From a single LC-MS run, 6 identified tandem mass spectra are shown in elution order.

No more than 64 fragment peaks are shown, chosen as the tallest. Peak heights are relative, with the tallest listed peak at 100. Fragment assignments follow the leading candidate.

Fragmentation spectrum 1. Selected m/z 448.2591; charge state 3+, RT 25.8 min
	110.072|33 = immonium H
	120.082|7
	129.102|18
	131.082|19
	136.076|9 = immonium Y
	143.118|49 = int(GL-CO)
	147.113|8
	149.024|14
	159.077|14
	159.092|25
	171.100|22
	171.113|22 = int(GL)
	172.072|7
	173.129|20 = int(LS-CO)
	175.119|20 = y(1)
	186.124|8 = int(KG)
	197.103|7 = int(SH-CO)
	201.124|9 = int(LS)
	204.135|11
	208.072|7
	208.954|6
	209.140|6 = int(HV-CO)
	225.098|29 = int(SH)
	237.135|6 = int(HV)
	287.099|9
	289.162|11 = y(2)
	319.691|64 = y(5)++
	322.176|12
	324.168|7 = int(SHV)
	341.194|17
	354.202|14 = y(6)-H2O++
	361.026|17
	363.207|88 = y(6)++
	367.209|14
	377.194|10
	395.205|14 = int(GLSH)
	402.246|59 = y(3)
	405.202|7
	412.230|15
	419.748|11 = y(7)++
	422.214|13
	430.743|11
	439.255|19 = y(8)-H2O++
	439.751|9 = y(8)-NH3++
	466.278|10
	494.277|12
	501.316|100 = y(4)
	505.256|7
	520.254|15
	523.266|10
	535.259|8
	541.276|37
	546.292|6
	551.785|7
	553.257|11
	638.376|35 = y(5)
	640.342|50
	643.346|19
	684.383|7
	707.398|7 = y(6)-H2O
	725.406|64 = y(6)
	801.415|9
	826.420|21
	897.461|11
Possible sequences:
#1 [+43.0058]-YLKGLSHVLNR, probability 99%

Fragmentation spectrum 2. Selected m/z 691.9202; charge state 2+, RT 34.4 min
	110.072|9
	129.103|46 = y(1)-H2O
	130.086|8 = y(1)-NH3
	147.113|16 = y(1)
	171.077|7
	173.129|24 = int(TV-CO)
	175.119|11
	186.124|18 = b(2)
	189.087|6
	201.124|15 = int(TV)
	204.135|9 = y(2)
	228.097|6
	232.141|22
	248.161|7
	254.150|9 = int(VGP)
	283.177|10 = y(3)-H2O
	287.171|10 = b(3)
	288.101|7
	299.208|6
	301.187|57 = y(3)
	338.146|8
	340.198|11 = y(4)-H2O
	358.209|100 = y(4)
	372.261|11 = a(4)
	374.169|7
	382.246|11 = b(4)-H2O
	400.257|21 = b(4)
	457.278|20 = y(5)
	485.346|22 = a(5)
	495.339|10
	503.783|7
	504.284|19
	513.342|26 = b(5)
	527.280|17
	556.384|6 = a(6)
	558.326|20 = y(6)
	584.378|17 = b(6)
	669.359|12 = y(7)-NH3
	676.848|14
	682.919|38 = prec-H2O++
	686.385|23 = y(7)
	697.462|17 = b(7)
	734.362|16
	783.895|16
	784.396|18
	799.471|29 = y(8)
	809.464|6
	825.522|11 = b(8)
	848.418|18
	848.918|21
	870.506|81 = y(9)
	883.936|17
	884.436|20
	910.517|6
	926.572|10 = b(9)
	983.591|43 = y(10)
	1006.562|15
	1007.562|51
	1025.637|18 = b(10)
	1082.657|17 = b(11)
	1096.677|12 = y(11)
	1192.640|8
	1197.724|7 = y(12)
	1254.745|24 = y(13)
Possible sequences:
#1 KGTLIAIQTVGPGK, probability 99%

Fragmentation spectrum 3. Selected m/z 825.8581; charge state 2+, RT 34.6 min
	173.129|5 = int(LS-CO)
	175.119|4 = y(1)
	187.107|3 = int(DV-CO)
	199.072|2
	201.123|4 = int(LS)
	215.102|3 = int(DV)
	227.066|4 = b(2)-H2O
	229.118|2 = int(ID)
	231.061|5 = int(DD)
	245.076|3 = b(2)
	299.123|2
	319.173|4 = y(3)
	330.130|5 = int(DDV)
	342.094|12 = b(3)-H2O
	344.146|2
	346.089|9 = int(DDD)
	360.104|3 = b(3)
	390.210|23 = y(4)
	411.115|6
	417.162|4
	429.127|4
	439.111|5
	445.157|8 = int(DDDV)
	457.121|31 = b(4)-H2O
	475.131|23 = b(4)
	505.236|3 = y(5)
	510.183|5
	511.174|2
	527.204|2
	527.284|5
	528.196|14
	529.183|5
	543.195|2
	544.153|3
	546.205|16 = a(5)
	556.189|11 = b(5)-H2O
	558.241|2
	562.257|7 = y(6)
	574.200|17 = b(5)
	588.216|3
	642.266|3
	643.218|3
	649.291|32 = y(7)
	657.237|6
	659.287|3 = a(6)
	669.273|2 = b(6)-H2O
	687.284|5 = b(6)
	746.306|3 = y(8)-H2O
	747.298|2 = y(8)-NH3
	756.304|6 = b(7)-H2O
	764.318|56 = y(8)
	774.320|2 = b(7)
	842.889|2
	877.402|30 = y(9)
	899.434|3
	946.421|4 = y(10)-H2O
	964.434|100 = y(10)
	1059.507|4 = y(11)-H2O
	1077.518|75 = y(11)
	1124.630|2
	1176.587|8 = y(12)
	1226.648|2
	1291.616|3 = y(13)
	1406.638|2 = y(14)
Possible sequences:
#1 EDDDVLSIDSGDAGSR, probability 99%

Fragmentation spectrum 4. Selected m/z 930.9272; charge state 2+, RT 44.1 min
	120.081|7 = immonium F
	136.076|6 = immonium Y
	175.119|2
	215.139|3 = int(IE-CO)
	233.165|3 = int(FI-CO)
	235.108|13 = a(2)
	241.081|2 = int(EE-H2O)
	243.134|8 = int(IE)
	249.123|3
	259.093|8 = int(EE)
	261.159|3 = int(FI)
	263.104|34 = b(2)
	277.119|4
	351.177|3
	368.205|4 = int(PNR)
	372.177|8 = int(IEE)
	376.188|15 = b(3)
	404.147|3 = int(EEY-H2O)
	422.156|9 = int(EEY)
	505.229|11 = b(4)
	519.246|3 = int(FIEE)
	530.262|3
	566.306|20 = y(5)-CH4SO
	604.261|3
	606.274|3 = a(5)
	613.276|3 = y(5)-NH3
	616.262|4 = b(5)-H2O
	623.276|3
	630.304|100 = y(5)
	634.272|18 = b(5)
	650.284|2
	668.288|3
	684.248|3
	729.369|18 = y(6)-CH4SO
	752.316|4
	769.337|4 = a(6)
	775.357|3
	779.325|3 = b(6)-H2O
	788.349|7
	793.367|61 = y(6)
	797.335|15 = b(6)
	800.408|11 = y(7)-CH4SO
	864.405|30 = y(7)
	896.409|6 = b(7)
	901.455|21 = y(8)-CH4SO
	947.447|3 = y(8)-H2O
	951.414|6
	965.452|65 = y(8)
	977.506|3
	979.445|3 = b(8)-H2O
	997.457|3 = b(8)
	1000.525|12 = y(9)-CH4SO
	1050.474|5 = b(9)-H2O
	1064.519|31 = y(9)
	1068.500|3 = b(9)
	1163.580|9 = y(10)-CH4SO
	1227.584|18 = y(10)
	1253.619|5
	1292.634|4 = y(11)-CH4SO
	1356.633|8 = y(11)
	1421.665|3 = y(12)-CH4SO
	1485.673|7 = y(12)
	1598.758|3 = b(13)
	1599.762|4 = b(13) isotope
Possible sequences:
#1 DFIEEYVTAYPNRPM[+15.9949], probability 99%

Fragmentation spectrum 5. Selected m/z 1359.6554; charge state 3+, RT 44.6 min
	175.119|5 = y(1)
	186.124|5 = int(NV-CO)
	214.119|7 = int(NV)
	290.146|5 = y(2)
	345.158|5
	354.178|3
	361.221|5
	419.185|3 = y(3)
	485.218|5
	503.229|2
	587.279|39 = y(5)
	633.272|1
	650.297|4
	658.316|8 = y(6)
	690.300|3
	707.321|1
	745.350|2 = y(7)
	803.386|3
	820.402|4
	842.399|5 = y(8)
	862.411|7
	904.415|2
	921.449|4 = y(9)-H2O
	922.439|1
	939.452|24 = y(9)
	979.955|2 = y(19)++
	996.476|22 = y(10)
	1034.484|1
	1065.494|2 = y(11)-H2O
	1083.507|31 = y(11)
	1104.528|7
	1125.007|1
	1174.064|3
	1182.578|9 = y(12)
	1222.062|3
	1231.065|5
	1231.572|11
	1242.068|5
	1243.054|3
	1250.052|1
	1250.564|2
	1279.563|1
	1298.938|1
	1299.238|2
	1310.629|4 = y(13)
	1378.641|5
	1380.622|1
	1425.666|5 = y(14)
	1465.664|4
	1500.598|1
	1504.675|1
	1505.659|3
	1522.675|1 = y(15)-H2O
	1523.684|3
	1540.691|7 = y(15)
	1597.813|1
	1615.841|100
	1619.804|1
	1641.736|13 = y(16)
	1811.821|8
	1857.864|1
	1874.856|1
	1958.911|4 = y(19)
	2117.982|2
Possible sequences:
#1 SAFDPLKNQDEINKNVM[+15.9949]SAFGLTDDQVSGPPSAPAEDR, probability 90%

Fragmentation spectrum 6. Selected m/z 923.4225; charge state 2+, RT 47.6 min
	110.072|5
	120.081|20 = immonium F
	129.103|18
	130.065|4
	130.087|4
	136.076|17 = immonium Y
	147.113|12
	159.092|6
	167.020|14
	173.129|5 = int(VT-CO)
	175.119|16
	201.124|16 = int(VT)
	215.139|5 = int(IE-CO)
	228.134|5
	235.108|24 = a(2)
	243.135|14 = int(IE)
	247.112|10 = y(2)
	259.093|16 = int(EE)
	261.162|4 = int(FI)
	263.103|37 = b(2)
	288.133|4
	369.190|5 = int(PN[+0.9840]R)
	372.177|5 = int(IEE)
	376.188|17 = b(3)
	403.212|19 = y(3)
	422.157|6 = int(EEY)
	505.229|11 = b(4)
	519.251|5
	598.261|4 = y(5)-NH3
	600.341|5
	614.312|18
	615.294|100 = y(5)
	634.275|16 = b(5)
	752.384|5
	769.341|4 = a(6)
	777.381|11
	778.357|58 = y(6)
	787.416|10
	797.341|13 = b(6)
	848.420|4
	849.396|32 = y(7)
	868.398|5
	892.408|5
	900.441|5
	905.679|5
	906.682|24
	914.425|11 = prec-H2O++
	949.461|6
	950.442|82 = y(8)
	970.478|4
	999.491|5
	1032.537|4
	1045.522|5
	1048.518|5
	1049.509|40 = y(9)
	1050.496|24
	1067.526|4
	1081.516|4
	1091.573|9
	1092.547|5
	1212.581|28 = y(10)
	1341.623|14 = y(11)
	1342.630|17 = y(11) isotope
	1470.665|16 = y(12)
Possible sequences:
#1 DFIEEYVTAYPN[+0.9840]RPM, probability 99%

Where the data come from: The sample is from Homo sapiens. Fragmentation used: HCD.